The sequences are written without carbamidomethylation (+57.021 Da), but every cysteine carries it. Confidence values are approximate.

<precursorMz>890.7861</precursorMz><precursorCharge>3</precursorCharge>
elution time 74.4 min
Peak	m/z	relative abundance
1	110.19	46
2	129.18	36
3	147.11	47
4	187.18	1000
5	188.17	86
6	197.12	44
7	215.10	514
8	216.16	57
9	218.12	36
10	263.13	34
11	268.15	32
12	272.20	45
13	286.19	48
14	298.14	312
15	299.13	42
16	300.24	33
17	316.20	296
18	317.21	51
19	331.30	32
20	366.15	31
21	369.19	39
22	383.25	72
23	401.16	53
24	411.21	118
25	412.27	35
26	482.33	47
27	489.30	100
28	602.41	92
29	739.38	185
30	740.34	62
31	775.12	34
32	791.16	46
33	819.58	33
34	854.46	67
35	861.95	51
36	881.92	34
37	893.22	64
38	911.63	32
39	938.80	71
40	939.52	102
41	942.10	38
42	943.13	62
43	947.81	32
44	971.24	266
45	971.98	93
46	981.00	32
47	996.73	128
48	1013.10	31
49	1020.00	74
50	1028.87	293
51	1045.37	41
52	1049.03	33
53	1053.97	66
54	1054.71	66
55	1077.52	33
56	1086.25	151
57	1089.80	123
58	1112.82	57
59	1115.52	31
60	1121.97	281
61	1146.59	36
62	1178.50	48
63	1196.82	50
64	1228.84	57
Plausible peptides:
* TLTIADN[Deamidated]GVGM[Oxidation]NRDEVIDHLGTIAK [0.60]
* TLTIADNGVGM[Oxidation]N[Deamidated]RDEVIDHLGTIAK [0.20]
Ion assignments for the first candidate: 129.18 y1-H2O+ | 147.11 y1+ | 187.18 a2+ | 197.12 b2-H2O+ | 215.10 b2+ | 218.12 y2+ | 298.14 b3-H2O+ | 316.20 b3+ | 331.30 y3+ | 411.21 b4-H2O+ | 412.27 b4-H2O+ isotope | 482.33 b5-H2O+ | 489.30 y5+ | 602.41 y6+ | 739.38 y7+ | 740.34 y7+ isotope | 791.16 y14++ | 854.46 y8+ | 971.24 y18++ | 1028.87 y19++ | 1086.25 y20++ | 1121.97 y21++ | 1228.84 y23++

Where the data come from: The sample was taken from Salmonella phage SPN3US. Sample conditions: material: cells; medium: M9CA medium with glucose. Proteins were cut into peptides with trypsin. For these measurements the instrument was Orbitrap Fusion Lumos. Fragment m/z values are accurate only to about 0.5.